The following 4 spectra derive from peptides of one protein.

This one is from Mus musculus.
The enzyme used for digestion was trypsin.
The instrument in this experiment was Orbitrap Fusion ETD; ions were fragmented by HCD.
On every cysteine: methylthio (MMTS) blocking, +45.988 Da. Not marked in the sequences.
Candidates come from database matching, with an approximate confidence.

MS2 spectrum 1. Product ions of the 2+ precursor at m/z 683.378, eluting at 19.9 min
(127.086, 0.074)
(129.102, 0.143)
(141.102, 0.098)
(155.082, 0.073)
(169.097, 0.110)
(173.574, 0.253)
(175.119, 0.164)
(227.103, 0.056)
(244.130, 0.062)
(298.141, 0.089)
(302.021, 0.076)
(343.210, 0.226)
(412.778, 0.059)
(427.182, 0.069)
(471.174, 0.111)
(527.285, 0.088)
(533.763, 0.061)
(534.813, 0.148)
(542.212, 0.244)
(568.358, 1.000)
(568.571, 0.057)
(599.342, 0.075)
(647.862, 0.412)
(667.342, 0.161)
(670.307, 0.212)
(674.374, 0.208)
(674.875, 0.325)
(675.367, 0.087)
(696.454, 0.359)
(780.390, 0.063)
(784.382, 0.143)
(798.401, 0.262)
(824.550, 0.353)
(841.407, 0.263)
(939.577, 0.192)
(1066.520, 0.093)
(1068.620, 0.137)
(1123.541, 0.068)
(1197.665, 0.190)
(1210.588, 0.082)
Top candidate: APEEDKKPKPAR 0.99
Matched peaks: a2 at 141.102; b2 at 169.097; y1 at 175.119; int(PE) at 227.103; int(DK) at 244.130; b3 at 298.141; y3 at 343.210; y7^2 at 412.778; b4 at 427.182; int(PEED) at 471.174; y9^2 at 534.813; b5 at 542.212; y5 at 568.358; y11^2 at 647.862; b6 at 670.307; precursor-H2O^2 at 674.374; precursor-H2O^2 M+1 at 674.875; y6 at 696.454; b7-H2O at 780.390; b7 at 798.401; y7 at 824.550; y8 at 939.577; y9 at 1068.620; y10 at 1197.665

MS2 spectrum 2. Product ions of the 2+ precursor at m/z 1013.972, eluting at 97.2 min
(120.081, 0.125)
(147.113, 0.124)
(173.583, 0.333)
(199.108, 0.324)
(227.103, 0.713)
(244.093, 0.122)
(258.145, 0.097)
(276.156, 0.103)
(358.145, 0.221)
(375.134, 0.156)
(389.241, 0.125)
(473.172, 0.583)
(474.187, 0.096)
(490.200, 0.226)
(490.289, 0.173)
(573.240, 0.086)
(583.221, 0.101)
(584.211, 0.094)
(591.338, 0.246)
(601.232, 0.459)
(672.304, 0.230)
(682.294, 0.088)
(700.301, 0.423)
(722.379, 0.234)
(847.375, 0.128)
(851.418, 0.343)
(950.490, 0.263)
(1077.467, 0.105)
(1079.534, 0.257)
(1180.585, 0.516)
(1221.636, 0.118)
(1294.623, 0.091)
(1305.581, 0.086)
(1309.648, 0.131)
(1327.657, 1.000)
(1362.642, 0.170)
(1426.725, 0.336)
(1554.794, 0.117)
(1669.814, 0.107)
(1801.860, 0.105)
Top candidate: PEMDQVFTEVEMTTLEK 0.99
Matched peaks: imm(F) at 120.081; y1 at 147.113; a2 at 199.108; b2 at 227.103; int(DQ) at 244.093; y2-H2O at 258.145; y2 at 276.156; b3 at 358.145; int(MDQ) at 375.134; y3 at 389.241; b4 at 473.172; y4 at 490.289; a5 at 573.240; b5-H2O at 583.221; b5-NH3 at 584.211; y5 at 591.338; b5 at 601.232; a6 at 672.304; b6-H2O at 682.294; b6 at 700.301; y6 at 722.379; b7 at 847.375; y7 at 851.418; y8 at 950.490; b9 at 1077.467; y9 at 1079.534; y10 at 1180.585; b11 at 1305.581; y11-H2O at 1309.648; y11 at 1327.657; y12 at 1426.725; y13 at 1554.794; y14 at 1669.814

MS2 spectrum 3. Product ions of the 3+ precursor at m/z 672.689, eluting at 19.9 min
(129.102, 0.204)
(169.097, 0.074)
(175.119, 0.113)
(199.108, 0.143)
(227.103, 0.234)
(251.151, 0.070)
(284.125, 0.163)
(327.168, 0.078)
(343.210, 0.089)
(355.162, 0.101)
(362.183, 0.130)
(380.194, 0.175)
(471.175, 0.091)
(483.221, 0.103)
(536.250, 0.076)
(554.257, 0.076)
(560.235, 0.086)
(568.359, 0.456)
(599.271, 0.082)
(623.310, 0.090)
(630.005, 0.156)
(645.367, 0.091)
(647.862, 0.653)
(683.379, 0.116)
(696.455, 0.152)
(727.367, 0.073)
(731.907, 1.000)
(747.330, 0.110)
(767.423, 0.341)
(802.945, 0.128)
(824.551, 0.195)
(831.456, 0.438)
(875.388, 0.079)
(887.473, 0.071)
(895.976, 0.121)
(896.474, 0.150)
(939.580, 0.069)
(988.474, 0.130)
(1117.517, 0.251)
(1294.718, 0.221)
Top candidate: AGPEGAAPAPEEDKKPKPAR 0.99
Matched peaks: int(AP) at 169.097; y1 at 175.119; int(PE-CO) at 199.108; int(PE) at 227.103; int(GPE) at 284.125; a4 at 327.168; y3 at 343.210; b4 at 355.162; int(PEED) at 471.175; b6 at 483.221; b7-H2O at 536.250; b7 at 554.257; y5 at 568.359; int(PEEDK) at 599.271; y18^3 at 630.005; y11^2 at 647.862; y12^2 at 683.379; y6 at 696.455; int(PEEDKK) at 727.367; y13^2 at 731.907; y14^2 at 767.423; y15^2 at 802.945; y7 at 824.551; y16^2 at 831.456; y17^2 at 895.976; y17^2 M+1 at 896.474; y8 at 939.580; y11 at 1294.718

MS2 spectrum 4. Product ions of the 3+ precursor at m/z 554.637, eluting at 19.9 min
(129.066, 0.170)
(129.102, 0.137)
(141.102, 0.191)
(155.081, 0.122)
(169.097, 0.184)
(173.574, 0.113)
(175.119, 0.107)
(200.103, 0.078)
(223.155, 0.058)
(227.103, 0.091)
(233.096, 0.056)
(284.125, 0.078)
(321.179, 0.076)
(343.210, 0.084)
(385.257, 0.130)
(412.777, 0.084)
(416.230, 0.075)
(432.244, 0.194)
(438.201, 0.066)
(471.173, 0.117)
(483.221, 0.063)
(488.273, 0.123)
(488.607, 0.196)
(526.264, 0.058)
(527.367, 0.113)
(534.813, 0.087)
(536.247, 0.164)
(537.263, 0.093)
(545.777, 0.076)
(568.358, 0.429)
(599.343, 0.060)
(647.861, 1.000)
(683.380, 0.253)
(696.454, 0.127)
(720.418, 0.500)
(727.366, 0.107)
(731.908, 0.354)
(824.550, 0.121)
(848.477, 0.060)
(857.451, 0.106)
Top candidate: GAAPAPEEDKKPKPAR 0.99
Matched peaks: b2 at 129.066; int(AP-CO) at 141.102; int(AP) at 169.097; y1 at 175.119; b3 at 200.103; int(PE) at 227.103; y3 at 343.210; y7^2 at 412.777; int(PEED) at 471.173; y13^3 at 488.273; y13^3 M+1 at 488.607; y9^2 at 534.813; y5 at 568.358; y11^2 at 647.861; y12^2 at 683.380; y6 at 696.454; int(PEEDKK) at 727.366; y13^2 at 731.908; y7 at 824.550

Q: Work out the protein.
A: Hypoxia up-regulated protein 1 (Hyou1, Q9JKR6).

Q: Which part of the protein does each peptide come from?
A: AGPEGAAPAPEEDKKPKPAR (672-691), GAAPAPEEDKKPKPAR (676-691), APEEDKKPKPAR (680-691), PEMDQVFTEVEMTTLEK (843-859).

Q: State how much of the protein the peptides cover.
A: 37 of the 999 residues, or 4%.